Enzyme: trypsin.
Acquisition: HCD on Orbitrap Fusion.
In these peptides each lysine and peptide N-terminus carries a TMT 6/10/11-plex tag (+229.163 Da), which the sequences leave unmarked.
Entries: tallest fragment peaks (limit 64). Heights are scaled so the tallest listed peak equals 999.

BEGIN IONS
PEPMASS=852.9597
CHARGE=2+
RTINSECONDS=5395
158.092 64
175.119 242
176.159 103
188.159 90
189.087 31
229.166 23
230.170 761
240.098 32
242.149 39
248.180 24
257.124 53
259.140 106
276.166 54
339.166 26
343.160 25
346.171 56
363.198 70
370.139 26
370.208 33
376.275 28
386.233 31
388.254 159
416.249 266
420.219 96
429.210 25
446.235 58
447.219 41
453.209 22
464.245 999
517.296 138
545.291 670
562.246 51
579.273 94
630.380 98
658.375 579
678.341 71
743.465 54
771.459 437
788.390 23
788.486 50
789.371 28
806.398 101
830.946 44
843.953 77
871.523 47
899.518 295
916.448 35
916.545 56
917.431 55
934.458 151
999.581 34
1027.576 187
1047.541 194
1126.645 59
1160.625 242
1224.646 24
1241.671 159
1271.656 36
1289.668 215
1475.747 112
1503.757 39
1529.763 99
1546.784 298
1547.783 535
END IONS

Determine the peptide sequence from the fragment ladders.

For the precursor at m/z 852.9597 in charge state 2+, the neutral mass is 1703.905 Da.

y ladder as read from the C-terminus, with water plus a proton (19.018) as the base:
y1 175.119: +156.101 = R
y2 276.166: +101.047 = T
y3 363.198: +87.032 = S
y4 464.245: +101.047 = T
y5 579.273: +115.028 = D
y6 678.341: +99.068 = V
y7 806.398: +128.057 = Q
y8 934.458: +128.060 = Q
y9 1047.541: +113.083 = L/I
y10 1160.625: +113.084 = L/I
y11 1289.668: +129.043 = E
What remains between the final y ion and the whole peptide (MH+)? 415.24 = W with the terminal +229.16

b series, read from the N-terminus, starting from a proton (1.007):
b1 416.249: +415.242 = W with the terminal +229.16
b2 545.291: +129.042 = E
b3 658.375: +113.084 = L/I
b4 771.459: +113.084 = L/I
b5 899.518: +128.059 = Q
b6 1027.576: +128.058 = Q
b7 1126.645: +99.069 = V
b8 1241.671: +115.026 = D

The spectrum matches WELLQQVDTSTR, whose calculated mass is 1703.905 Da. The ladders do not distinguish L from I.

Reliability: 0.99
Assignments: 158.092 -> y_1-NH3, 175.119 -> y_1, 189.087 -> int(TS), 230.170 -> tag ion, 242.149 -> int(LQ), 257.124 -> int(QQ), 259.140 -> y_2-NH3, 276.166 -> y_2, 343.160 -> int(QVD), 346.171 -> y_3-NH3, 363.198 -> y_3, 370.208 -> int(LQQ), 388.254 -> a_1, 416.249 -> b_1, 446.235 -> y_4-H2O, 447.219 -> y_4-NH3, 464.245 -> y_4, 517.296 -> a_2, 545.291 -> b_2, 562.246 -> y_5-NH3, 579.273 -> y_5, 630.380 -> a_3, 658.375 -> b_3, 678.341 -> y_6, 743.465 -> a_4, 771.459 -> b_4, 788.390 -> y_7-H2O, 789.371 -> y_7-NH3, 806.398 -> y_7, 843.953 -> prec-H2O^2, 871.523 -> a_5, 899.518 -> b_5, 916.448 -> y_8-H2O, 917.431 -> y_8-NH3, 934.458 -> y_8, 999.581 -> a_6, 1027.576 -> b_6, 1047.541 -> y_9, 1126.645 -> b_7, 1160.625 -> y_10, 1224.646 -> b_8-NH3, 1241.671 -> b_8, 1271.656 -> y_11-H2O, 1289.668 -> y_11